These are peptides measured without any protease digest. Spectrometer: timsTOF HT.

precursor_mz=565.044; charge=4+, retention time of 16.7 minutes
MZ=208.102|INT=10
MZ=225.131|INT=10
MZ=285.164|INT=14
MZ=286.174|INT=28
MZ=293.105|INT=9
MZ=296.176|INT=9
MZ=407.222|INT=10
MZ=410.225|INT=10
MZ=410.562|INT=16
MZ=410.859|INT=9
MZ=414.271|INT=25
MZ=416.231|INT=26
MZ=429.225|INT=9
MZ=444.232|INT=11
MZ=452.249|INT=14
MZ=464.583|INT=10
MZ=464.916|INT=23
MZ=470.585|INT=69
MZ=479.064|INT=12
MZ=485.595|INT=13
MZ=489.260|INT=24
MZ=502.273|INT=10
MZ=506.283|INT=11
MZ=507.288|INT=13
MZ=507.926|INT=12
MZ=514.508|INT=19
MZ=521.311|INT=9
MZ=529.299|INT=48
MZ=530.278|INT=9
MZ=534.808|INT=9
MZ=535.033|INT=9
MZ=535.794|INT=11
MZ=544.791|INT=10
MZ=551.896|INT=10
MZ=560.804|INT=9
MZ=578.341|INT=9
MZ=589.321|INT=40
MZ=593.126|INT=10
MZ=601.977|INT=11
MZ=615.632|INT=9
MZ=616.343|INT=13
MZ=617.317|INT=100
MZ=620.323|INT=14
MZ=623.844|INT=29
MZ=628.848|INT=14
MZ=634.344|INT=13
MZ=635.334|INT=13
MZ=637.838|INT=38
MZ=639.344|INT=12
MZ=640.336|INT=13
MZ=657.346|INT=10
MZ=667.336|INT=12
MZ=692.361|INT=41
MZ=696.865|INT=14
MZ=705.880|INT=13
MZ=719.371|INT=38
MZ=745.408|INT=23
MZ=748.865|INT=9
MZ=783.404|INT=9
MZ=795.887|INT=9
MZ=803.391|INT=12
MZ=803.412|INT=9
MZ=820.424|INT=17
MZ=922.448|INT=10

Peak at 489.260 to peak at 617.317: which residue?
A gap of 128.057 fits glutamine (Q), residue mass 128.059.

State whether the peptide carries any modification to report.
None to report.

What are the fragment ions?
mz,ion
286.174,y3
414.271,y4
529.299,y5
692.361,y6
820.424,y7
285.164,b3
489.260,b5
617.317,b6
745.408,b7
452.249,b9^2+
544.791,b11^2+
637.838,b12^2+
719.371,b13^2+
783.404,b14^2+
922.448,b16^2+
803.391,y7-NH3
507.288,b10-H2O^2+
535.794,b11-H2O^2+
628.848,b12-H2O^2+
589.321,a6
429.225,int. GKGW

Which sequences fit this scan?
AGRFGQKTGKGWYQYDKPLG
Match confidence: 99%
Runners-up: none found

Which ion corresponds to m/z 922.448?
That peak, m/z 922.448, is b16^2+: the first 16 residues (AGRFGQKTGKGWYQYD), charge 2+.

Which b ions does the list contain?
b3, b5, b6, b7, b9, b11, b12, b13, b14 and b16.

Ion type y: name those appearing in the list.
y3, y4, y5, y6 and y7.